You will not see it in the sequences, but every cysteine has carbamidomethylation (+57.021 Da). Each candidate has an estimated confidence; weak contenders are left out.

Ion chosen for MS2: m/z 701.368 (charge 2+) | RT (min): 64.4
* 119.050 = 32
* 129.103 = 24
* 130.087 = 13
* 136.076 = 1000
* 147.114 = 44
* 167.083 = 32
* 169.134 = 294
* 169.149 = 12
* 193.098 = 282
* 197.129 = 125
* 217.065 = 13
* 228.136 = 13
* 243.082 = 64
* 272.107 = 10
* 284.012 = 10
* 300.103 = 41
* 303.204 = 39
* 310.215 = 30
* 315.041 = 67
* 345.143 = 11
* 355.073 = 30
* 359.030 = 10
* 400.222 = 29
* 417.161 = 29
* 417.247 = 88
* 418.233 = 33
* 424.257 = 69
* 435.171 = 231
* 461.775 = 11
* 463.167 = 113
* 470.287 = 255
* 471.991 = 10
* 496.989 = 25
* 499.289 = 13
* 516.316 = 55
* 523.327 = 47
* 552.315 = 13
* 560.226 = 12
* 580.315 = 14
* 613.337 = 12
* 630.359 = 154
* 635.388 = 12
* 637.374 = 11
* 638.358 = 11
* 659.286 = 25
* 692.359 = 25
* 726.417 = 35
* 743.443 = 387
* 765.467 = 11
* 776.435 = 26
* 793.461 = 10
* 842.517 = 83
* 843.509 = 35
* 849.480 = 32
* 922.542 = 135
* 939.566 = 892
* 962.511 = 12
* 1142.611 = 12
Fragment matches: 147.114 [y1 +K], 303.204 [y3 +GV], 417.247 [y4 +N], 516.316 [y5 +V], 630.359 [y6 +N], 743.443 [y7 +L], 842.517 [y8 +V], 939.566 [y9 +P], 470.287 [y9 2+], 243.082 [b2 +(-17.03)-QM], 300.103 [b3 +G], 463.167 [b4 +Y], 560.226 [b5 +P], 659.286 [b6 +V], 129.103 [y1-H2O], 130.087 [y1-NH3], 400.222 [y4-NH3], 499.289 [y5-NH3], 613.337 [y6-NH3], 726.417 [y7-NH3], 922.542 [y9-NH3], 461.775 [y9-NH3 2+], 272.107 [a3], 435.171 [a4], 692.359 [precursor-H2O 2+], 169.134 [internal PV-CO], 197.129 [internal PV], 228.136 [internal LN], 310.215 [internal PVL], 424.257 [internal PVLN], 523.327 [internal PVLNV], 637.374 [internal PVLNVN], 136.076 [Imm-Y]
Peptide call: (-17.03)-QMGYPVLNVNGVK
ID confidence: confident, 99%
PTMs: cyclisation to pyroglutamate on the N-terminus; Explained intensity: 85%; Bond coverage: 10 of 12; Organism: Homo sapiens; Observed mass: 1400.721 Da; Order taken from the database: Q1-M2, G11-V12

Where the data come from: Sample source (organism): Homo sapiens. Proteins were subjected to digestion with trypsin. The technique used to fragment the peptides was HCD.